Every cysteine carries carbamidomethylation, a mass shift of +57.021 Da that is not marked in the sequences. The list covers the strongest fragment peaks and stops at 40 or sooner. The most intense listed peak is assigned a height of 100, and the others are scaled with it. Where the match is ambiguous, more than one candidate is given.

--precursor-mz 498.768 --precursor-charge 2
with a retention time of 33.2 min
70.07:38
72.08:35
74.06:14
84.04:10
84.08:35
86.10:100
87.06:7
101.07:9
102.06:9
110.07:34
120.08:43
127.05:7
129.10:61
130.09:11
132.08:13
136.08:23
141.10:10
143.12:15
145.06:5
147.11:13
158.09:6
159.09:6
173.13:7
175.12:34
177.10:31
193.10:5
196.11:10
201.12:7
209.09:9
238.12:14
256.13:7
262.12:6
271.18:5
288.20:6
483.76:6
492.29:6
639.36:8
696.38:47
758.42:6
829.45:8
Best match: KGDGRHQAK (prob. 80%)
Interpreted peaks: 84.04 Imm-Q-NH3; 84.08 Imm-K-NH3; 101.07 Imm-Q; 110.07 Imm-H; 129.10 y1-H2O+; 130.09 y1-NH3+; 147.11 y1+; 201.12 y2-NH3+; 639.36 y5+; 696.38 y6+

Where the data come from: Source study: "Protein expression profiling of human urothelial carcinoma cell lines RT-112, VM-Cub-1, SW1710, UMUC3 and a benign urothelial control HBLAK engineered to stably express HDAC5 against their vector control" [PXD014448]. Sample origin: Homo sapiens. Sample details: strain: RT-112; material: cultured cells; genotype: HDAC5 overexpression (lentiviral); health: urothelial carcinoma; medium: DMEM GlutaMAX with 10% fetal calf serum. The proteins had been digested by trypsin. Tandem mass spectra were obtained on Q Exactive by means of HCD fragmentation.